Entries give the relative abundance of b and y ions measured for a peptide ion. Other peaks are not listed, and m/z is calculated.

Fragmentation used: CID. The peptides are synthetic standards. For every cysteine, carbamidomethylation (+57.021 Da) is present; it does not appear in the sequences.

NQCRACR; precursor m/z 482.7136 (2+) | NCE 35
- 175.119   67 y1
- 243.109   39 b2
- 280.124   3 b4++
- 281.648   7 y4++
- 315.642   7 b5++
- 335.150   41 y2
- 361.663   33 y5++
- 395.658   15 b6++
- 403.139   23 b3
- 406.187   100 y3
- 425.692   44 y6++
- 559.241   33 b4
- 562.288   11 y4
- 630.278   28 b5
- 722.318   11 y5
- 790.308   95 b6

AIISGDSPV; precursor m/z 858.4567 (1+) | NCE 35
- 298.213   1 b3
- 302.171   3 y3
- 385.245   5 b4
- 442.266   4 b5
- 474.219   3 y5
- 557.293   13 b6
- 561.251   51 y6
- 644.325   100 b7
- 674.336   15 y7
- 741.378   10 b8

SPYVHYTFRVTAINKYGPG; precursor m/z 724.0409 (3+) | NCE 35
- 230.114   2 y3
- 261.140   2 y5++
- 348.155   13 b3
- 393.177   3 y4
- 410.222   2 y8++
- 424.701   21 b7++
- 447.224   7 b4
- 460.745   1 y9++
- 498.235   1 b8++
- 521.272   5 y5
- 576.285   11 b9++
- 584.283   12 b5
- 588.330   3 y11++
- 625.819   7 b10++
- 635.315   12 y6
- 661.864   8 y12++
- 676.343   8 b11++
- 711.862   7 b12++
- 712.388   22 y13++
- 747.346   8 b6
- 748.399   10 y7
- 768.404   7 b13++
- 793.920   57 y14++
- 819.436   6 y8
- 825.425   7 b14++
- 848.394   2 b7
- 862.449   100 y15++
- 889.473   8 b15++
- 911.984   60 y16++
- 920.484   6 y9
- 971.005   7 b16++
- 993.515   28 y17++
- 995.462   2 b8
- 999.515   15 b17++
- 1019.552   20 y10
- 1048.042   4 b18++
- 1351.679   1 b11

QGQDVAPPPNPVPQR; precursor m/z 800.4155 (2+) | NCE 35
- 314.146   1 b3
- 400.230   16 y3
- 429.173   2 b4
- 452.754   2 y8++
- 501.280   12 y9++
- 528.241   4 b5
- 536.799   3 y10++
- 596.352   8 y5
- 599.278   18 b6
- 696.331   2 b7
- 707.875   1 y13++
- 736.386   1 y14++
- 807.447   2 y7
- 904.500   7 y8
- 1001.553   100 y9
- 1004.480   4 b10
- 1072.590   25 y10
- 1171.658   2 y11
- 1200.601   11 b12
- 1286.685   2 y12

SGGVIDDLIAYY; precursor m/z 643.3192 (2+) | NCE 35
- 182.081   4 y1
- 301.151   5 b4
- 345.145   36 y2
- 414.235   9 b5
- 416.182   34 y3
- 529.262   25 b6
- 757.373   23 b8
- 870.457   75 b9
- 872.404   17 y7
- 941.494   62 b10
- 985.488   5 y8
- 1104.557   100 b11

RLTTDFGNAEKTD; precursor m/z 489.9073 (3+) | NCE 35
- 186.124   5 b3++
- 235.092   17 y2
- 270.192   5 b2
- 282.137   14 y5++
- 339.159   38 y6++
- 363.187   31 y3
- 367.695   31 b6++
- 371.240   7 b3
- 396.206   45 b7++
- 441.204   29 y8++
- 453.227   100 b8++
- 472.288   86 b4
- 553.267   36 b10++
- 563.267   69 y5
- 587.315   83 b5
- 599.765   10 y11++
- 617.315   36 b11++
- 656.307   5 y12++
- 667.839   98 b12++
- 677.310   24 y6
- 734.383   52 b6
- 791.405   33 b7
- 905.448   10 b8
- 1105.527   5 b10

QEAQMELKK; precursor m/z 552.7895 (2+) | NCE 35
- 258.108   24 b2
- 259.171   10 y4++
- 275.208   22 y2
- 329.146   18 b3
- 388.292   60 y3
- 424.239   43 y7++
- 457.204   3 b4
- 479.737   31 b8++
- 488.760   13 y8++
- 517.334   33 y4
- 588.245   6 b5
- 648.375   48 y5
- 717.287   22 b6
- 776.433   28 y6
- 830.371   20 b7
- 847.471   100 y7
- 958.466   22 b8
- 976.513   16 y8